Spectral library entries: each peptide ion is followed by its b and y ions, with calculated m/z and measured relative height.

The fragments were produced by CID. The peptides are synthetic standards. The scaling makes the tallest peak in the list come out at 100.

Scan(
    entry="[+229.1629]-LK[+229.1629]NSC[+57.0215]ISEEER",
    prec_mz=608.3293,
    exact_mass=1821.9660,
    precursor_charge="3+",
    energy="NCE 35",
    mz_array=np.array([1123.47,1061.62,1009.43,922.39,901.59,824.93,814.56,762.36,760.41,740.87,700.51,695.89,649.28,631.37,587.85,562.25,531.31,451.30,433.20,407.78,350.76,343.25,304.16,175.12]),
    intensity_array=np.array([2,1,3,3,1,43,1,12,100,16,2,71,11,20,48,3,20,11,16,7,7,4,65,7]),
    ion=["y9","b5","y8","y7","b4","b10^2+","b3","y6","b9^2+","y10^2+","b2","b8^2+","y5","b7^2+","b6^2+","y4","b5^2+","b4^2+","y3","b3^2+","b2^2+","b1","y2","y1"]
)

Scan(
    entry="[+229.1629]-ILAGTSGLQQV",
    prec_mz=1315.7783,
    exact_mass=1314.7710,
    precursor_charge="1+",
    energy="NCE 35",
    mz_array=np.array([1198.70,1070.64,973.53,942.58,860.45,829.50,789.41,772.48,685.44,631.34,584.40,544.31,527.38,456.34]),
    intensity_array=np.array([100,99,13,76,6,40,4,24,23,1,13,1,26,17]),
    ion=["b10","b9","y10","b8","y9","b7","y8","b6","b5","y6","b4","y5","b3","b2"]
)

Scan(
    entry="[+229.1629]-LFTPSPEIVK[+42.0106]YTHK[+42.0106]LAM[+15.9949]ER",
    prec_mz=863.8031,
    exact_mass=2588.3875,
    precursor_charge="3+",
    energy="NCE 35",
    mz_array=np.array([1901.98,1814.95,1647.92,1588.85,1546.87,1475.77,1383.81,1376.70,1213.70,1208.15,1206.59,1143.62,1124.08,1114.63,1070.11,1050.54,1043.53,1034.59,1001.55,1000.02,978.05,951.49,942.48,907.98,892.99,872.51,824.46,805.42,794.93,775.46,773.94,738.39,692.41,688.85,688.42,635.32,603.80,591.37,522.23,490.32,471.74,451.20,403.22,343.25,318.16,304.16]),
    intensity_array=np.array([1,2,7,2,8,9,21,25,48,67,55,31,41,43,61,28,56,75,88,45,100,2,51,12,17,2,4,58,25,60,10,13,17,26,3,45,18,54,32,30,15,11,2,23,2,9]),
    ion=["y15","y14","b12","y12","b11","y11","b10","y10","b9","b18^2+","y9","b17^2+","y18^2+","b8","b16^2+","y17^2+","y8","b15^2+","b7","y16^2+","b14^2+","y15^2+","y7","y14^2+","b13^2+","b6","b12^2+","y6","y12^2+","b5","b11^2+","y11^2+","b10^2+","y10^2+","b4","y5","y9^2+","b3","y4","b2","y7^2+","y3","y6^2+","b1","y5^2+","y2"]
)

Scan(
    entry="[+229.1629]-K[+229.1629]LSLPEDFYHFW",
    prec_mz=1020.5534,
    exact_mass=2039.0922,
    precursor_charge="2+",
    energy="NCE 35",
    mz_array=np.array([1551.88,1453.68,1388.82,1340.59,1253.56,1241.75,1140.48,1126.72,997.68,918.51,914.38,900.63,844.97,799.36,787.54,776.44,700.51,694.91,652.29,621.38,587.43,563.87,489.22,352.17]),
    intensity_array=np.array([25,2,8,2,2,29,11,7,5,40,5,23,100,10,7,53,4,27,2,25,5,1,6,1]),
    ion=["b9","y11","b8","y10","y9","b7","y8","b6","b5","b11^2+","y6","b4","b10^2+","y5","b3","b9^2+","b2","b8^2+","y4","b7^2+","b1","b6^2+","y3","y2"]
)

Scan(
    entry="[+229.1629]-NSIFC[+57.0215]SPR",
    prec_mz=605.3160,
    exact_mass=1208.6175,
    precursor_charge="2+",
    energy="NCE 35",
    mz_array=np.array([1035.51,938.46,866.42,851.43,779.39,691.40,666.30,544.33,519.23,431.25,359.20,344.21,272.17,175.12]),
    intensity_array=np.array([10,100,65,66,38,70,52,80,15,41,14,39,20,5]),
    ion=["b7","b6","y7","b5","y6","b4","y5","b3","y4","b2","y3","b1","y2","y1"]
)

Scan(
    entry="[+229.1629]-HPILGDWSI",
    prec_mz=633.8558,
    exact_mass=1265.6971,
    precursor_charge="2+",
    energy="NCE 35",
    mz_array=np.array([1135.61,1048.58,900.48,862.50,747.47,690.35,577.26,568.31,524.79,520.24,431.75,405.21,374.24,367.23,345.73,219.13]),
    intensity_array=np.array([1,9,18,35,6,44,50,100,65,2,35,6,1,17,3,2]),
    ion=["b8","b7","y8","b6","b5","y6","y5","b8^2+","b7^2+","y4","b6^2+","y3","b5^2+","b1","b4^2+","y2"]
)